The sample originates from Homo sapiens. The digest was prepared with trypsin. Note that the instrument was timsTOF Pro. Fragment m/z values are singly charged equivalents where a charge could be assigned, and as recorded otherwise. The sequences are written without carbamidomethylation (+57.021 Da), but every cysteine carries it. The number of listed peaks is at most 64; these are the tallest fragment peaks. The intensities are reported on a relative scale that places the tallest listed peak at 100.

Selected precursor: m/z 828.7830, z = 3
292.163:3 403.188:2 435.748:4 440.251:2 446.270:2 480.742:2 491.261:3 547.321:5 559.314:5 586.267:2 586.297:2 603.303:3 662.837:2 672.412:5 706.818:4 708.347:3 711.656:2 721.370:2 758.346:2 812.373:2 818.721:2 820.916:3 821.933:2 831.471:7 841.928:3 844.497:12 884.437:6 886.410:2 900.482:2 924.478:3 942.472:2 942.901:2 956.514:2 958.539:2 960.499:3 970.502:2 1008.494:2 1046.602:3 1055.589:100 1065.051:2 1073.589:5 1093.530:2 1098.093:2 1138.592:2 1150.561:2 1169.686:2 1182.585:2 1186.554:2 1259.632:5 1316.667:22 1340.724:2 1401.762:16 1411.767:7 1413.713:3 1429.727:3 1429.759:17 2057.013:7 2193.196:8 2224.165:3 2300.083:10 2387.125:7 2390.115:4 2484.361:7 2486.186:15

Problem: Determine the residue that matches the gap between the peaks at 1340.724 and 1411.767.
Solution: The distance between the peaks is 71.043, which fits the residue mass of alanine (A), 71.037.

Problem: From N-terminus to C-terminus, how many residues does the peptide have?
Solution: The peptide has 22 residues.

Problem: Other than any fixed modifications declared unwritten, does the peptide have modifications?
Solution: Yes, report deamidation on N11.

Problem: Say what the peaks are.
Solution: 446.270: y3, 547.321: y4, 844.497: y7, 958.539: y8, 1055.589: y9, 1340.724: y12, 1411.767: y13, 2193.196: y20, 292.163: b2, 559.314: b5, 672.412: b6, 960.499: b8, 1073.589: b9, 1259.632: b11, 1316.667: b12, 1429.759: b13, 820.916: b15++, 942.472: b8-H2O, 1401.762: a13

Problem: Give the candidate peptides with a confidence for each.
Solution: YKPVALQCIAN[Deamidated]GIPNPSITWLK, 99%

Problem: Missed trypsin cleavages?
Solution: None were missed.